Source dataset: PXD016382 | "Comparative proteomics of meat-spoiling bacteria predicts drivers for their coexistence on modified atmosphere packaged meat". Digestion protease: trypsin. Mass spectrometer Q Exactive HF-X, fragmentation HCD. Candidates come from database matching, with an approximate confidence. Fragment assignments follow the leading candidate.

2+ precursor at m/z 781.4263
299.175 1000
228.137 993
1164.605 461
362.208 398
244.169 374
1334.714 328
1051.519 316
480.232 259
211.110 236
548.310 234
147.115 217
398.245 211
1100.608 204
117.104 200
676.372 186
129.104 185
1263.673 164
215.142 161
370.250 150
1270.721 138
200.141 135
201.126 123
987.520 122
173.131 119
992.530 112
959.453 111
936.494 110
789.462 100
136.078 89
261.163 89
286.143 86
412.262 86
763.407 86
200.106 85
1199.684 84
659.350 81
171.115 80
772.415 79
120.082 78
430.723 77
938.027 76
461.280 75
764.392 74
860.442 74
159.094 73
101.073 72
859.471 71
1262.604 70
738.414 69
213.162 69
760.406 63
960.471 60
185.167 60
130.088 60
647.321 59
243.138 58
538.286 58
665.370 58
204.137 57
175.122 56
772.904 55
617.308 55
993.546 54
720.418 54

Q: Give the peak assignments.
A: b3 = 299.175, b2 = 228.137, y10 = 1164.605, y3 = 362.208, y12 = 1334.714, y9 = 1051.519, b2-NH3 = 211.110, y5 = 548.310, y1 = 147.115, b4 = 398.245, y10-CH4SO = 1100.608, y6 = 676.372, y1-H2O = 129.104, y11 = 1263.673, a4 = 370.250, y12-CH4SO = 1270.721, a2 = 200.141, y9-CH4SO = 987.520, y8 = 936.494, y7 = 789.462, internal QAVL = 412.262, internal QA = 200.106, y11-CH4SO = 1199.684, y12-NH3²⁺ = 659.350, internal AV = 171.115, prec-H2O²⁺ = 772.415, y4 = 461.280, Imm-Q = 101.073, internal VL = 213.162, internal VL-CO = 185.167, y1-NH3 = 130.088

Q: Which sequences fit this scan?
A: VQAVLDM[+15.9949]IQSVSQK - 99%

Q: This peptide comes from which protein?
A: Cyclic-di-AMP receptor (KII88_08770, A0AB35G1D3, Leuconostoc gelidum), residues 53 to 66.

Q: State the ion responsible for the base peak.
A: You are looking at b3 at m/z 299.175, which corresponds to the first 3 residues (VQA), charge 1+.

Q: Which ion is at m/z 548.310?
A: m/z 548.310 represents y5, namely the last 5 residues (SVSQK), charge 1+.

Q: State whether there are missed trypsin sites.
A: None were missed.